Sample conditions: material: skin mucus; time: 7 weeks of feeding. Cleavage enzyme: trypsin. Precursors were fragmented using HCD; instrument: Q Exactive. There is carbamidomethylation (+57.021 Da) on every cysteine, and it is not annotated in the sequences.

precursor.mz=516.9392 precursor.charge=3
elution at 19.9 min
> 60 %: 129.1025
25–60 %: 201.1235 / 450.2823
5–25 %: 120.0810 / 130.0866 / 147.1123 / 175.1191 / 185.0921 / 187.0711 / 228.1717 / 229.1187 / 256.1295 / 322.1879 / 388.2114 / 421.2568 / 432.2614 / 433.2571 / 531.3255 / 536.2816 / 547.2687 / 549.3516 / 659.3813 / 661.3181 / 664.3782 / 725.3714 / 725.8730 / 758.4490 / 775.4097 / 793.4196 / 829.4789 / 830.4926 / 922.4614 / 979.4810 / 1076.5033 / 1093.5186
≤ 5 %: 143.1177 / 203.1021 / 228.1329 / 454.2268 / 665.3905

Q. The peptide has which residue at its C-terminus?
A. K, that is, lysine.

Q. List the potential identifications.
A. VKDLNGEEDVFRK - 0.99

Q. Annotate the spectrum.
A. {"y1+": 147.1123, "y3+": 450.2823, "y4+": 549.3516, "y5+": 664.3782, "y6+": 793.4196, "y7+": 922.4614, "y8+": 979.4810, "y9+": 1093.5186, "y9++": 547.2687, "y11++": 661.3181, "y12++": 725.3714, "b2+": 228.1717, "y1-H2O+": 129.1025, "y1-NH3+": 130.0866, "y3-NH3+": 433.2571, "y6-H2O+": 775.4097, "y6-H2O++": 388.2114, "y9-NH3+": 1076.5033, "int(GE)": 187.0711, "int(DL-CO)": 201.1235, "int(LN)": 228.1329, "int(DL)": 229.1187, "imm(F)": 120.0810, "y12++ M+1": 725.8730}

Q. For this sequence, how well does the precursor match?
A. Calculated m/z: 516.9387; error: +0.9 ppm.